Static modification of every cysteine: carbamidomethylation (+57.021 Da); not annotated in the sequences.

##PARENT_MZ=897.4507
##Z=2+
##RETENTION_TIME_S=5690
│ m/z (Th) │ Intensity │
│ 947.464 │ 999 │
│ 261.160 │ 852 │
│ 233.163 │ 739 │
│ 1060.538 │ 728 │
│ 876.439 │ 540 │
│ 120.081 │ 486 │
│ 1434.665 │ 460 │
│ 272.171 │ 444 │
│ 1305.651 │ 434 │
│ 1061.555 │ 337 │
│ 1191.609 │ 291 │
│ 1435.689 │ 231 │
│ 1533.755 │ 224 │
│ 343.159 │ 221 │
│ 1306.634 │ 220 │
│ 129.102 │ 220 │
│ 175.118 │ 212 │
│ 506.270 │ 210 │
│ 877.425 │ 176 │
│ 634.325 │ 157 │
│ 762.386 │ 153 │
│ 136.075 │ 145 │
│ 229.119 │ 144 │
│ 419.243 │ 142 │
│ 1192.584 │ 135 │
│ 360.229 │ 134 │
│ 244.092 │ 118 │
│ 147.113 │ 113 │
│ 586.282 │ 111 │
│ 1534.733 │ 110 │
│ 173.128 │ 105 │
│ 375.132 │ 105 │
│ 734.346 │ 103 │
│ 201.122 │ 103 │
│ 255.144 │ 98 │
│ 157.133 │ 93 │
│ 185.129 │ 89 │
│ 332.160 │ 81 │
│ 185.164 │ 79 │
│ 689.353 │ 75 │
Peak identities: imm(F) = 120.08 | int(LA-CO) = 157.13 | y1 = 175.12 | int(LA) = 185.13 | int(VE-CO) = 201.12 | int(VE) = 229.12 | a2 = 233.16 | int(EN) = 244.09 | y2-NH3 = 255.14 | b2 = 261.16 | y2 = 272.17 | int(SFP) = 332.16 | int(VEN) = 343.16 | b3 = 360.23 | int(ENM) = 375.13 | y3 = 419.24 | y4 = 506.27 | b5-NH3 = 586.28 | y5 = 634.33 | b6 = 734.35 | y6 = 762.39 | y7 = 876.44 | y8 = 947.46 | y9 = 1060.54 | y10 = 1191.61 | y11 = 1305.65 | y12 = 1434.67 | y13 = 1533.76
Rank 1: FLVENMLANQQSFPR 99%
Mods: none
Formula: C80H124N22O23S
Mass error: -3.4 ppm
Bond coverage: 13 of 14
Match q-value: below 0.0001

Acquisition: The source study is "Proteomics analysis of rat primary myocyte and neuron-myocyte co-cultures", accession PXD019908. The biological material was derived from Rattus norvegicus. The study asks how sympathetic neurons affect cardiomyocyte network dynamics and conduction, using neonatal rat cardiomyocyte monocultures and sympathetic stellate neuron–cardiomyocyte co-cultures. Label-free proteomics compared co-cultures with myocyte monocultures. Only the co-culture runs are in this set. The peptides result from digestion with trypsin. The instrument used was Q Exactive.